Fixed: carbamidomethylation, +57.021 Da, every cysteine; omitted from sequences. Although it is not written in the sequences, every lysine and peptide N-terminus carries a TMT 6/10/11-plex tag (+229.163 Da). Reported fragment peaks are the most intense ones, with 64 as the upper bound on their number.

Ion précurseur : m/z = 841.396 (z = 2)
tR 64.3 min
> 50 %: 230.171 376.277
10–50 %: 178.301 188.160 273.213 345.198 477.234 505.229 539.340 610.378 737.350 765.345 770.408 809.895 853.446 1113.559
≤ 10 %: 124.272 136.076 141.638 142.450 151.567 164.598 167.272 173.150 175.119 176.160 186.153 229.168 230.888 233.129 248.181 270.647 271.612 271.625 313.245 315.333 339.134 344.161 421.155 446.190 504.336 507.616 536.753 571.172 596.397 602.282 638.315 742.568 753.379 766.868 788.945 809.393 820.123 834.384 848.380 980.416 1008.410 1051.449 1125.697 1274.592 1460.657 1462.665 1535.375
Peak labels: 376.277 is y1 +K | 539.340 is y2 +Y | 610.378 is y3 +A | 770.408 is y4 +C | 345.198 is b1 +D | 505.229 is b2 +C | 602.282 is b3 +P | 765.345 is b4 +Y | 753.379 is y4-NH3 | 853.446 is y5-CH4SO | 1113.559 is y7-CH4SO | 848.380 is b5-CH4SO | 1008.410 is b6-CH4SO | 477.234 is a2 | 737.350 is a4 | 809.393 is p-CH4SO^2 | 421.155 is int CPY | 136.076 is imm Y | 230.171 is whole tag | 809.895 is p-CH4SO^2 13C
Hits: {"DCPYM(ox)CAYK": "very high"}
Modified residues: oxidation on M5 | Explained intensity: 66% | Bonds covered: 8 of 8 | Source protein: Phosphatidylinositol transfer protein alpha isoform (Pitpna, P53810) | Order not fixed by the main ion series: none

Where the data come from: The sample originates from Mus musculus. Recorded for this sample: material: spinal cord, Triton X-100 insoluble fraction; extract: 0.5% Triton X-100 insoluble fraction. The proteins were cleaved with trypsin. Spectra were acquired on Orbitrap Fusion Lumos.